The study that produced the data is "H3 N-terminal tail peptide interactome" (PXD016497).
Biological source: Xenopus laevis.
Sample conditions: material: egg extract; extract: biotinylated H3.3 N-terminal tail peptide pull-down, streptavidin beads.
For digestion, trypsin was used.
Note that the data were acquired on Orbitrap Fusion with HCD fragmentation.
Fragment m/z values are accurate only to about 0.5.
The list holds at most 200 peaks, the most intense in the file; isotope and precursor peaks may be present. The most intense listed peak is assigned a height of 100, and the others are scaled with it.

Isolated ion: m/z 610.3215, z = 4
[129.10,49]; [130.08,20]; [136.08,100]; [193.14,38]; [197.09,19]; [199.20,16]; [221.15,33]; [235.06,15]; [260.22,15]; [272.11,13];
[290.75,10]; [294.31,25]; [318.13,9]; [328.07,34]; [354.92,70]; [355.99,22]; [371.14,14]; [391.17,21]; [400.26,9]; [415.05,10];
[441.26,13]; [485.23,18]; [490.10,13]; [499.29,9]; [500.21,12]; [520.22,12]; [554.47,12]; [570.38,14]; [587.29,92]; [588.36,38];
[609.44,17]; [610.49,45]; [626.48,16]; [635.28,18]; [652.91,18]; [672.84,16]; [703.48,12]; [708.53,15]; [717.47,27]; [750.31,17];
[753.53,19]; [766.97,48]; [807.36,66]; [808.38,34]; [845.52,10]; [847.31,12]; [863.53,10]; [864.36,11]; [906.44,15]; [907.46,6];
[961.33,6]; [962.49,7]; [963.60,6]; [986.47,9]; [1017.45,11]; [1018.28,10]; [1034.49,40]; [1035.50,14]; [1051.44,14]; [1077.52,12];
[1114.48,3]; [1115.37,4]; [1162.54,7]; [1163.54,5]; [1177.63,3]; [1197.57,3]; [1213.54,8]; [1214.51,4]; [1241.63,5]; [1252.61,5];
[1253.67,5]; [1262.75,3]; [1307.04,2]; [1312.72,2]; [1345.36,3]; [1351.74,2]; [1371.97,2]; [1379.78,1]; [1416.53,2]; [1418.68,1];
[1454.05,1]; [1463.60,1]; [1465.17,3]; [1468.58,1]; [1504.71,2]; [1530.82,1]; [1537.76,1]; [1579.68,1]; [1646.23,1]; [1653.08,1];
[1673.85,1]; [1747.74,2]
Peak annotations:
y1-H2O	129.10
immonium Y	136.08
a2	193.14
b2	221.15
y2	260.22
y5^2	294.31
b6^2	318.13
y3	391.17
y4	490.10
y5	587.29
y5 iso1	588.36
b13^2	652.91
b14^2	717.47
y6	750.31
b15^2	766.97
y7	807.36
y7 iso1	808.38
y16^2	845.52
b8-NH3	847.31
b8	864.36
y8	906.44
y8 iso1	907.46
b10-NH3	1017.45
b10	1034.49
b10 iso1	1035.50
b11	1162.54
b11 iso1	1163.54
a15	1504.71
Proposed sequence: GYVKDADDGLKAAEVVGYPVMIK [0.99]
Theoretical neutral mass: 2437.2563 Da
Error: +0.2 ppm
Explained intensity: 55%
Cleavages seen: 15 of 22
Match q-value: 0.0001
Organism: Xenopus laevis
Neutral mass: 2437.257 Da